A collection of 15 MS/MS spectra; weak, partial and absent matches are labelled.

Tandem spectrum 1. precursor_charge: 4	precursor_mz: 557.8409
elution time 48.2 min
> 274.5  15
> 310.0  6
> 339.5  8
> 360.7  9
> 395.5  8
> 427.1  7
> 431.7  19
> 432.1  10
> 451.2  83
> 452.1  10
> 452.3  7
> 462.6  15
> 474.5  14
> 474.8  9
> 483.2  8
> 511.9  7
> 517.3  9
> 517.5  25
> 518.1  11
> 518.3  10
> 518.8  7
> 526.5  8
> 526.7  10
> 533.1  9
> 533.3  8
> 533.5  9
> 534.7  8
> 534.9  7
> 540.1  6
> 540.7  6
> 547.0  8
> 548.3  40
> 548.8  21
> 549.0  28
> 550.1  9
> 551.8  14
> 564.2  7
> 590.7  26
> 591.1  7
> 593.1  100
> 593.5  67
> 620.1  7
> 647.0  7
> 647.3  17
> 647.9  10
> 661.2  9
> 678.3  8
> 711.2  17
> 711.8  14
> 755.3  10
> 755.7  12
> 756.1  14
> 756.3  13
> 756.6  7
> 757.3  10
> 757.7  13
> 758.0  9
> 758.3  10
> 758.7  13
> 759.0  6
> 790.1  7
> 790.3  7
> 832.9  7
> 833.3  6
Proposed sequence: (tmtpro)-K(tmtpro)DLSQLQENLK(tmtpro)
Reliability: 0.99
Calculated monoisotopic mass: 2227.3358 Da
Peak assignments: y_1 451.2, y_1 13C 452.1, b_5++ 591.1, b_7++ 711.8, b_9++ 833.3

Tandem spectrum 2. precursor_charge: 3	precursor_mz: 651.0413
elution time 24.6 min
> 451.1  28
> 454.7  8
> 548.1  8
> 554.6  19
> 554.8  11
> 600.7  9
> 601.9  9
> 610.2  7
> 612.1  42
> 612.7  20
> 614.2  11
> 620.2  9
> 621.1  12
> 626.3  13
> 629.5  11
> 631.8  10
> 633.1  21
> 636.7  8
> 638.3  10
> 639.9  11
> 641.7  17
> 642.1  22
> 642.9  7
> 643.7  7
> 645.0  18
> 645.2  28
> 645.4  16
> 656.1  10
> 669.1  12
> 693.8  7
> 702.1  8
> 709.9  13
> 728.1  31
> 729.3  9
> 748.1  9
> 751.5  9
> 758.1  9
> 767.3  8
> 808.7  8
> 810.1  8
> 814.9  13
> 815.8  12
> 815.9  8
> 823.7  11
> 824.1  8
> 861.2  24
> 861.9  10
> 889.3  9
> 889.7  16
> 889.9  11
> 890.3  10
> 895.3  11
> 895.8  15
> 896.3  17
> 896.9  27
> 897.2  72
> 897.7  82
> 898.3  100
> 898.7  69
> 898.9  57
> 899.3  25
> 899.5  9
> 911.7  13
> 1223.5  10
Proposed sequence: (tmtpro)-NGK(tmtpro)AEDNYK(tmtpro)
Reliability: 0.90
Calculated monoisotopic mass: 1950.0992 Da
Peak assignments: y_1 451.1, b_5++ 554.8, b_6++ 612.1, y_2 614.2, parent-H2O+++ 645.2, y_3 728.1, y_3 13C 729.3, y_8++ 767.3

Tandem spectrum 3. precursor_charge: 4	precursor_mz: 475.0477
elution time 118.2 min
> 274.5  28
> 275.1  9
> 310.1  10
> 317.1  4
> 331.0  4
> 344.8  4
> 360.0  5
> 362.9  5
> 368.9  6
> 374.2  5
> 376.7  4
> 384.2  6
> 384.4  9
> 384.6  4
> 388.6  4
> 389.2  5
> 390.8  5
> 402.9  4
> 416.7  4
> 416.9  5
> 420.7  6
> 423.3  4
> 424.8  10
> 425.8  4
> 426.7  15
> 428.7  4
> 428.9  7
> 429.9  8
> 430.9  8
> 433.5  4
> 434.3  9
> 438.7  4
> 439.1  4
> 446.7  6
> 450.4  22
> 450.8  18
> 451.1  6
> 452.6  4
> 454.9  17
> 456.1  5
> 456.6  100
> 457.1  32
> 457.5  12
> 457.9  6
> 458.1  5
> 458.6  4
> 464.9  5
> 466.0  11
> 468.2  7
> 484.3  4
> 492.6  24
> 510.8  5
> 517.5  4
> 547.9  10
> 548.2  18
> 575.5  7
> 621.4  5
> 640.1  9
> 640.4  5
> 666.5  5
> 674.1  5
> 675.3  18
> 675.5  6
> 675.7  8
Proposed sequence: (tmtpro)-K(tmtpro)LNDAQAPK(tmtpro)
Reliability: 0.95
Calculated monoisotopic mass: 1896.1614 Da
Peak assignments: y_1-NH3 434.3, y_2 548.2, b_6++ 640.1, b_7++ 675.3

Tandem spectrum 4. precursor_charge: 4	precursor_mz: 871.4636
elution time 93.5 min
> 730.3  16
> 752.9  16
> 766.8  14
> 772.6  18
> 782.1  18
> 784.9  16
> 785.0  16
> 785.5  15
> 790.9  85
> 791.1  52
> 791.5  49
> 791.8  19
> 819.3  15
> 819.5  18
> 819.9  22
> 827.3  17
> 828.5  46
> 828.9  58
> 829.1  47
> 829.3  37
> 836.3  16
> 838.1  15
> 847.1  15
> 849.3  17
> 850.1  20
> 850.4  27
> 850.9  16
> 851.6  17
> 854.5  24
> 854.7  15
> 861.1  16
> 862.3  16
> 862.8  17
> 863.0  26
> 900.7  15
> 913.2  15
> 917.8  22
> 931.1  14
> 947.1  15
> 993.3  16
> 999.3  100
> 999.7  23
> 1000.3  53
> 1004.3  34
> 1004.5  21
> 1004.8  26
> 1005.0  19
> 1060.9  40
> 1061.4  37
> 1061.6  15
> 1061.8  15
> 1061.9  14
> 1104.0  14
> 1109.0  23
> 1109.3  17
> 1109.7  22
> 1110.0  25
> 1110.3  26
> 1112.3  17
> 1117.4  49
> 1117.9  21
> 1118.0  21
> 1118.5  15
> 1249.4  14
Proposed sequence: (tmtpro)-FNK(tmtpro)EQQNAFYEILHLPNLNEEQR
Reliability: 0.90
Calculated monoisotopic mass: 3481.8239 Da
Peak assignments: b_14+++ 791.1, b_15+++ 828.9, y_8 999.3, b_11++ 1004.3, b_12++ 1061.4, b_13++ 1117.4

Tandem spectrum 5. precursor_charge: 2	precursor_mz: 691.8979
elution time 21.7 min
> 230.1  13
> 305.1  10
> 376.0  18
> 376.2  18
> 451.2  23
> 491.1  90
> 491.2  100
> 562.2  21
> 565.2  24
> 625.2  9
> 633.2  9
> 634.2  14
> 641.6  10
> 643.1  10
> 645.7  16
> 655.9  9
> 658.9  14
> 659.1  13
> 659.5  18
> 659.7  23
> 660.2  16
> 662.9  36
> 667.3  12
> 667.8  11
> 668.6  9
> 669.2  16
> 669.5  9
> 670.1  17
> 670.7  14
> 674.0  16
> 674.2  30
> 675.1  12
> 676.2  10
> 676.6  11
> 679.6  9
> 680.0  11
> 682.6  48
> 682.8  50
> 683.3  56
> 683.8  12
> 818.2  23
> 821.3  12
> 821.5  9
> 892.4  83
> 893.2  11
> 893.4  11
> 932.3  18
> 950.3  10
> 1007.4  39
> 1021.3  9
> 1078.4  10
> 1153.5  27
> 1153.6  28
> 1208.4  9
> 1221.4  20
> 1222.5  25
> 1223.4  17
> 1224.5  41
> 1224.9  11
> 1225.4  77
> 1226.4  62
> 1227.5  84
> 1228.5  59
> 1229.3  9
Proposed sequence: (tmtpro)-ADAQQNK(tmtpro)
Reliability: 0.85
Calculated monoisotopic mass: 1381.7811 Da
Peak assignments: b_1 376.2, y_1 451.2, b_2 491.2, b_3 562.2, y_2 565.2, parent-H2O++ 683.3, b_5 818.2, y_4 821.3, y_5 892.4, b_6 932.3, y_6 1007.4

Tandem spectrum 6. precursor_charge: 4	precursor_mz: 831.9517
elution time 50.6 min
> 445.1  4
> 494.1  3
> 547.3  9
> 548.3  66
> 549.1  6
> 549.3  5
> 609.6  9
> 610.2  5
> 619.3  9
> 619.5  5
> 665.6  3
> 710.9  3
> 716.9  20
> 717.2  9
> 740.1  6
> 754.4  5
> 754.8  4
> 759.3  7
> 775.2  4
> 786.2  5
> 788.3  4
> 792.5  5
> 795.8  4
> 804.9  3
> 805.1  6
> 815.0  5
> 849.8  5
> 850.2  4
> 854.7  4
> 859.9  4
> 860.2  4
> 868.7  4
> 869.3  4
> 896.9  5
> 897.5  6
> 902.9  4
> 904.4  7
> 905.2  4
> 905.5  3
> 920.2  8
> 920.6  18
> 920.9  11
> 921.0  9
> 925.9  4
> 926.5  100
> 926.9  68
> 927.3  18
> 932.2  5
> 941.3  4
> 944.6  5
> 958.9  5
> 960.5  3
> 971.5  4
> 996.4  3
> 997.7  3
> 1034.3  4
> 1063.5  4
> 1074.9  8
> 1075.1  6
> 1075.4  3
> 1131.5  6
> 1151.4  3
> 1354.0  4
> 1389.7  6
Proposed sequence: (tmtpro)-DDPSQSANVLGEAQK(tmtpro)LNDSQAPK(tmtpro)
Reliability: 0.90
Calculated monoisotopic mass: 3323.7779 Da
Peak assignments: y_2 548.3, y_3 619.3, y_13++ 997.7, y_7 1063.5, b_15++ 1074.9

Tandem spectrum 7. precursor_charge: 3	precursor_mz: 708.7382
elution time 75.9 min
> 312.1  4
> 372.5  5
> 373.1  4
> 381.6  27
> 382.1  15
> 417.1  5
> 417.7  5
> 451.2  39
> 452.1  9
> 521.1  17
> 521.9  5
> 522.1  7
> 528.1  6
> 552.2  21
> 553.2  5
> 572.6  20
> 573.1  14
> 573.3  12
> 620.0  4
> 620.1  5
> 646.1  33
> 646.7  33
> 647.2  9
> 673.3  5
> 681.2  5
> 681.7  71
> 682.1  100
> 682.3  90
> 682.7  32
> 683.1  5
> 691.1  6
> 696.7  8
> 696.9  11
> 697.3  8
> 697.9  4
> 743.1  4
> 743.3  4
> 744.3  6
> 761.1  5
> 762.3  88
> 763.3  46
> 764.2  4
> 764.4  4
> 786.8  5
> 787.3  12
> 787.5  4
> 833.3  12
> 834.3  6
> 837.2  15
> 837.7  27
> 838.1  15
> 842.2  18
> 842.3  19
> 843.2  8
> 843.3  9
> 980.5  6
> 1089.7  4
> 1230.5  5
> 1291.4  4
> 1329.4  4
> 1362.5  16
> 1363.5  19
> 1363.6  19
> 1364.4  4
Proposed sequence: (tmtpro)-SFGFVSSGAFAPLTK(tmtpro)
Reliability: 0.99
Calculated monoisotopic mass: 2123.1912 Da
Peak assignments: y_4++ 381.6, y_5++ 417.1, y_1 451.2, y_1 13C 452.1, b_2-H2O 521.1, y_2 552.2, y_2 13C 553.2, b_9++ 572.6, b_10++ 646.7, b_11++ 682.1, b_4 743.3, y_4-H2O 744.3, y_4 762.3, y_4 13C 763.3, b_13++ 787.3, y_5 833.3, y_5 13C 834.3, b_14++ 837.7, b_5 842.3, b_5 13C 843.2, y_6 980.5, b_10 1291.4, b_11 1362.5, y_11-H2O 1363.6

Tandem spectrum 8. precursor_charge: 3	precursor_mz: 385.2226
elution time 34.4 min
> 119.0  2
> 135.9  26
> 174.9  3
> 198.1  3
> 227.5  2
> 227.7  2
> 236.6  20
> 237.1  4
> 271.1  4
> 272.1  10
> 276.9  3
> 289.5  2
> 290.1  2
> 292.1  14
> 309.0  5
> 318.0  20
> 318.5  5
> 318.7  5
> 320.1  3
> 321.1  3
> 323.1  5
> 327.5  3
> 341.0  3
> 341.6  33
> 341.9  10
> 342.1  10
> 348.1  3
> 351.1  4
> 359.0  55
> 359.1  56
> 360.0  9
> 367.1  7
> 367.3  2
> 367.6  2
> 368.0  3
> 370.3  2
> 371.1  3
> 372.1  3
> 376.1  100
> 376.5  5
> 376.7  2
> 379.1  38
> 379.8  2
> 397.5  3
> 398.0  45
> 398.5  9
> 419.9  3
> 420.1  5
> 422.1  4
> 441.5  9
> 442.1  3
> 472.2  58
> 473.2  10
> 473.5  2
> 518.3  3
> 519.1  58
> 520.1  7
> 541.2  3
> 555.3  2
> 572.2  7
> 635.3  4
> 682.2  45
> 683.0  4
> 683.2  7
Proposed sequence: (tmtpro)-DVYLSPR
Reliability: 0.99
Calculated monoisotopic mass: 1152.6464 Da
Peak assignments: immonium Y 135.9, y_1 174.9, y_4++ 236.6, y_2 272.1, y_5++ 318.0, b_3++ 341.6, y_3-NH3 342.1, y_3 359.1, y_3 13C 360.0, y_6++ 367.6, parent-H2O+++ 379.1, b_4++ 398.0, b_1 420.1, b_5++ 441.5, y_4 472.2, y_4 13C 473.2, b_2 519.1, b_2 13C 520.1, y_5 635.3, b_3 682.2

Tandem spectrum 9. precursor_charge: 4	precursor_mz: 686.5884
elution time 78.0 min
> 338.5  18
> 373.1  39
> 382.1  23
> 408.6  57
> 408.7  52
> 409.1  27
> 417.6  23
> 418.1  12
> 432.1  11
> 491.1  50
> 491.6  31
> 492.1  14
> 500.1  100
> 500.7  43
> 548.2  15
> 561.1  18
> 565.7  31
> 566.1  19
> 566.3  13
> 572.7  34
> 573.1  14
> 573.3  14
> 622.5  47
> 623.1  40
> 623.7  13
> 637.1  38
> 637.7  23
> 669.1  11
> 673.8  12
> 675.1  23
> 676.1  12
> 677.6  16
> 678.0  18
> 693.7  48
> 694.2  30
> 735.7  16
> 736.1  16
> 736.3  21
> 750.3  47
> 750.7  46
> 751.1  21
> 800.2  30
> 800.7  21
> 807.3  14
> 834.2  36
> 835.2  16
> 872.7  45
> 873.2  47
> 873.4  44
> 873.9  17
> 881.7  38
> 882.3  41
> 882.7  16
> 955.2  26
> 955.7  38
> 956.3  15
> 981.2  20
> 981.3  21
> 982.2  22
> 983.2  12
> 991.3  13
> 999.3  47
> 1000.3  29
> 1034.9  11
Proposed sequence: (tmtpro)-DQQSAFYEILNMPNLNEEQR
Reliability: 0.99
Calculated monoisotopic mass: 2742.3244 Da
Peak assignments: y_3 432.1, b_2 548.2, y_4 561.1, y_10++ 623.1, y_5 675.1, y_5 13C 676.1, y_12++ 736.3, b_10++ 750.3, y_13++ 800.7, b_12++ 873.2, y_14++ 882.3, y_15++ 955.7, b_6 or y_8-H2O 981.3, y_16++ 991.3, y_8 999.3, y_8 13C 1000.3, y_17++ or b_15++ 1034.9

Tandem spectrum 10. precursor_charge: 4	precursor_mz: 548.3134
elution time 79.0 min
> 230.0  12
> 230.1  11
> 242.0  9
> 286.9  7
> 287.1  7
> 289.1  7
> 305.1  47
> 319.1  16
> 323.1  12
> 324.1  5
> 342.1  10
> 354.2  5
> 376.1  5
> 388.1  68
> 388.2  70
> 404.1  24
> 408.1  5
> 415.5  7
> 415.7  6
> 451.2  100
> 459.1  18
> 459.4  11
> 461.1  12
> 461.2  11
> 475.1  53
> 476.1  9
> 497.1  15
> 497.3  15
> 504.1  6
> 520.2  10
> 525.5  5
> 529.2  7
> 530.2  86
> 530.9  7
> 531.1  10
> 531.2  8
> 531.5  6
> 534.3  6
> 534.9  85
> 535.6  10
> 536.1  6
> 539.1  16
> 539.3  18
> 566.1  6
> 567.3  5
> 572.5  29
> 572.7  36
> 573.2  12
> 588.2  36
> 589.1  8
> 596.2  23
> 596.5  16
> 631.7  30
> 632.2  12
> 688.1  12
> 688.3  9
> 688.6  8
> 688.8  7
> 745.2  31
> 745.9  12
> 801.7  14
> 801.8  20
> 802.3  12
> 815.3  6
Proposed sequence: (tmtpro)-GGHPPAIQSLINLLADNR
Reliability: 0.98
Calculated monoisotopic mass: 2189.2241 Da
Peak assignments: y_2 289.1, y_3 404.1, y_7++ 408.1, y_4 475.1, y_4 13C 476.1, y_5 588.2, y_5 13C 589.1, b_10++ 631.7, b_11++ 688.3, b_12++ 745.2, b_13++ 801.8, y_7 815.3

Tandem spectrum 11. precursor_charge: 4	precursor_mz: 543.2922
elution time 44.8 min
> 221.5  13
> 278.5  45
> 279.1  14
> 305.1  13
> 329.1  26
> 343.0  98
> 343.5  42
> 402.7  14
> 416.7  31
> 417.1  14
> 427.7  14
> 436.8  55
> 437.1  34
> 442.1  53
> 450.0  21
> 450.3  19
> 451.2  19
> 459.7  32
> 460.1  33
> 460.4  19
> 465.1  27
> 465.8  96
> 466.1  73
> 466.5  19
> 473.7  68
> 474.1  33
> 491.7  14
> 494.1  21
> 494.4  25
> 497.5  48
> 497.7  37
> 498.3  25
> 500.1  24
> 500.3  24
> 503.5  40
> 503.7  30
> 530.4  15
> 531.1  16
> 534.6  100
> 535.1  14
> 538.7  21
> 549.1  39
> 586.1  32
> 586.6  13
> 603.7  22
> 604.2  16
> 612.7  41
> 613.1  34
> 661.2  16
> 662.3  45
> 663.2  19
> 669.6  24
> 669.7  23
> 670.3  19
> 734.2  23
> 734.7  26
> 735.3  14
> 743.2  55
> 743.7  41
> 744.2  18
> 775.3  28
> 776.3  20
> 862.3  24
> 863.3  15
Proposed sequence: (tmtpro)-HNEFNPQHSLLVQFR
Reliability: 0.99
Calculated monoisotopic mass: 2169.1404 Da
Peak assignments: b_2++ 278.5, b_4++ 416.7, b_1 442.1, y_3 450.0, b_9+++ 466.1, b_5++ 473.7, y_8++ 500.3, b_10+++ 503.7, y_4-H2O 531.1, y_4 549.1, b_7++ 586.1, y_10++ 612.7, y_5 662.3, y_5 13C 663.2, y_11++ 669.7, y_12++ 743.2, y_6 775.3, y_7 862.3, y_7 13C 863.3

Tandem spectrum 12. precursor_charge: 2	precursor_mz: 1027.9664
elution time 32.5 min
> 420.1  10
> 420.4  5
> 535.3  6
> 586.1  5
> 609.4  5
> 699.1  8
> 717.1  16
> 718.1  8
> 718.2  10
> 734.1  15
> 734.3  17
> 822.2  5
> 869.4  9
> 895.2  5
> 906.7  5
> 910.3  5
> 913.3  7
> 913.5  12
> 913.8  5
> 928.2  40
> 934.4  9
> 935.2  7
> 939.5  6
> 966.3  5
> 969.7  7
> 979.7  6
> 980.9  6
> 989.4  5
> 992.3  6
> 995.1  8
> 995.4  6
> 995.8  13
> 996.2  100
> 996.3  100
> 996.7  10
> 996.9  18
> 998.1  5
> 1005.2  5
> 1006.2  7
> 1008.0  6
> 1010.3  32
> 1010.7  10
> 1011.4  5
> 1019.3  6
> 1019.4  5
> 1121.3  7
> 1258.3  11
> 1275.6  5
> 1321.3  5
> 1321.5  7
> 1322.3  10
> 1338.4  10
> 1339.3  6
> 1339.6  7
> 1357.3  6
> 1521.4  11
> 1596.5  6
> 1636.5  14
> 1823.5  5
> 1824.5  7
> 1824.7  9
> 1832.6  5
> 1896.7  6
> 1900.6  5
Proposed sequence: (tmtpro)-DAQDAEAAM(ox)DGAELDGR
Reliability: 0.90
Calculated monoisotopic mass: 2053.9183 Da
Peak assignments: b_1 420.1, y_7-H2O 699.1, y_7 or b_4-NH3 717.1, b_4 734.3, b_6 934.4, b_7 1005.2, y_11 1121.3, b_10 1338.4, b_10 13C 1339.3, b_15 1823.5, b_15 13C 1824.5

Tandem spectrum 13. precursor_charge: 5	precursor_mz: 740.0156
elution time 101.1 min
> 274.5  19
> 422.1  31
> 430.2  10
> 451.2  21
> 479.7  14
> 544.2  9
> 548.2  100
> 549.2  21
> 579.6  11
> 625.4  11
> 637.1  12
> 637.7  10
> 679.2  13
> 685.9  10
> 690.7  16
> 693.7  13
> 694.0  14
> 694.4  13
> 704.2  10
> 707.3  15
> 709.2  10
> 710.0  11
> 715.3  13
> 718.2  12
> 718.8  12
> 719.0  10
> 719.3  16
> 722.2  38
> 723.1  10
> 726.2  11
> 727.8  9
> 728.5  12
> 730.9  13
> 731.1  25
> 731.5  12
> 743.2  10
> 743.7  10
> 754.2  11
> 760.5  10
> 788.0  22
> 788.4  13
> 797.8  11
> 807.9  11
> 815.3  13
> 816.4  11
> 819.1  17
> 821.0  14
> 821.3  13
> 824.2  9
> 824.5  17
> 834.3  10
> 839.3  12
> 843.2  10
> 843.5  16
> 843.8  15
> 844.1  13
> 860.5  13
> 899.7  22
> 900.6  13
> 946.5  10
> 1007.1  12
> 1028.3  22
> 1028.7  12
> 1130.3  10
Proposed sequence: (tmtpro)-GLIDGVVEADLVEALQEFGPISYVVVMPK(tmtpro)
Reliability: 0.60
Peak assignments: y_1 451.2, y_2 548.2, y_2 13C 549.2, y_3 679.2, b_5 or y_4-H2O 760.5, y_12++ 821.0, b_14++ 843.5, b_17++ 1028.3

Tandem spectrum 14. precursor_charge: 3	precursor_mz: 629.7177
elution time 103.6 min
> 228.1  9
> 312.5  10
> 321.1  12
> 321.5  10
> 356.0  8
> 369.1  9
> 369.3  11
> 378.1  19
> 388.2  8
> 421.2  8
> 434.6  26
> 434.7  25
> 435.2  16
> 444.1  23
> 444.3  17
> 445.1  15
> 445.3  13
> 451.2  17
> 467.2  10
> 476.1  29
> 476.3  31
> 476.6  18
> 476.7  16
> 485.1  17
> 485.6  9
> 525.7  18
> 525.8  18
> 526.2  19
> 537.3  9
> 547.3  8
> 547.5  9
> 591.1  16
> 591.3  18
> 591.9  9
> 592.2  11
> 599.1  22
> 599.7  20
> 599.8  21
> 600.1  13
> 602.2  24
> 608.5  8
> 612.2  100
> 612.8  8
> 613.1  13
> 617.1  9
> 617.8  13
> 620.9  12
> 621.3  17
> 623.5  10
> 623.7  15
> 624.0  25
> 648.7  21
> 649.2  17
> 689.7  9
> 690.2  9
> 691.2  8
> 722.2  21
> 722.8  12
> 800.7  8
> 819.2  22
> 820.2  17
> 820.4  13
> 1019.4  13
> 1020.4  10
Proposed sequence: (tmtpro)-VHTLLTVEVFGVIR
Reliability: 0.99
Calculated monoisotopic mass: 1886.1314 Da
Peak assignments: b_3++ 321.5, b_4++ 378.1, b_5++ 434.7, y_4 444.1, b_6-H2O++ 476.3, y_5 591.3, y_11++ 623.5, b_9++ 648.7, y_6 690.2, y_9 1019.4, y_9 13C 1020.4

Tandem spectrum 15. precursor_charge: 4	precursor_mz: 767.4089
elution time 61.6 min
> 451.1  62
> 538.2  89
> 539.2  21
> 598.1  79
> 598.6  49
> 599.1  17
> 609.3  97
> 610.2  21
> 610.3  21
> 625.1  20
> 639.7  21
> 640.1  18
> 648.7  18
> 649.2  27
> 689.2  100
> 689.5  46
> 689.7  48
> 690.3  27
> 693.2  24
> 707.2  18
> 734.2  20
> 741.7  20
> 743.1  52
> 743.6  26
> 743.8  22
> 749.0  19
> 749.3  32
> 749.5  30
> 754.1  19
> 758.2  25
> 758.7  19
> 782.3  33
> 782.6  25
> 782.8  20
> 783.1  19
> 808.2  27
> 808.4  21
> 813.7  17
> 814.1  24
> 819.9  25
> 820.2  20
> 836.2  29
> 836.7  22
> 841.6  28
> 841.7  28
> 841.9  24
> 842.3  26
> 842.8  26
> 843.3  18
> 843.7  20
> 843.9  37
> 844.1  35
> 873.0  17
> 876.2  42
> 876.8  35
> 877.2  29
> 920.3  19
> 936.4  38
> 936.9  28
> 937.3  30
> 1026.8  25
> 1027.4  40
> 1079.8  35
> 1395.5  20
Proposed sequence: (tmtpro)-MSGDLSSNVTVSVTSSTISSNVASK(tmtpro)
Reliability: 0.90
Calculated monoisotopic mass: 3065.6048 Da
Peak assignments: y_1 451.1, y_2 538.2, y_2 13C 539.2, y_3 609.3, y_3 13C 610.2, b_12++ 741.7, y_12++ 743.1, b_13-H2O++ 782.3, b_5 808.2, y_14++ 836.2, b_14++ 841.7, y_16++ 936.4, b_19++ 1079.8, b_11 1395.5

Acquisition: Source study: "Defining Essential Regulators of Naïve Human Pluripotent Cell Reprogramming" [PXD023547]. The sample derives from Homo sapiens. The sample: material: pluripotent stem cell chromatin; extract: anti-PCGF3+5 chromatin immunoprecipitation (RIME). Cleaved with trypsin. Fragmentation was carried out by CID, with Orbitrap Fusion Lumos as the instrument. Fragment masses are of low resolution, good to about 0.5 m/z.